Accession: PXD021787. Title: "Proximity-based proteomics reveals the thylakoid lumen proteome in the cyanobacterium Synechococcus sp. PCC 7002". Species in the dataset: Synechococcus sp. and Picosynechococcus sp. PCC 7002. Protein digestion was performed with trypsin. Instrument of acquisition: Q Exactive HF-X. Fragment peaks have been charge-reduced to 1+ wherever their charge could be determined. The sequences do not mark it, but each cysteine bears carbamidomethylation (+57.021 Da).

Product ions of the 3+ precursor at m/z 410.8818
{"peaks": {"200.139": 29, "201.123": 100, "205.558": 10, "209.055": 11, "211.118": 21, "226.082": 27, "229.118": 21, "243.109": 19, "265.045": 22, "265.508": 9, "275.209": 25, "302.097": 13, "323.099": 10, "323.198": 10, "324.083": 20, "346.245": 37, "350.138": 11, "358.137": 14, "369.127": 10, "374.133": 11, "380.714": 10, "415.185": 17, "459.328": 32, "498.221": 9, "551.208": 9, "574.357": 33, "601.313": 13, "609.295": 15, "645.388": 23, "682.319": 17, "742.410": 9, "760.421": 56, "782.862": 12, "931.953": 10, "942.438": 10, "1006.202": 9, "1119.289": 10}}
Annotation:
mz,ion
200.139,int(AK)
201.123,int(DI-CO)
226.082,b2-NH3
229.118,int(DI)
243.109,b2
275.209,y2
302.097,int(DAD)
323.198,y6 2+
346.245,y3
358.137,b3
380.714,y7 2+
415.185,int(DIDA)
459.328,y4
574.357,y5
645.388,y6
742.410,y7-H2O
760.421,y7
Ranked matches:
* NQDIDADLAKK: very high, 99%
Modified residues: none
Monoisotopic mass: 1229.6252 Da
Precursor mass error: -1.3 ppm
Share of listed intensity explained: 66%
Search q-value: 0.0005
Stretches of unproven order: N1-Q2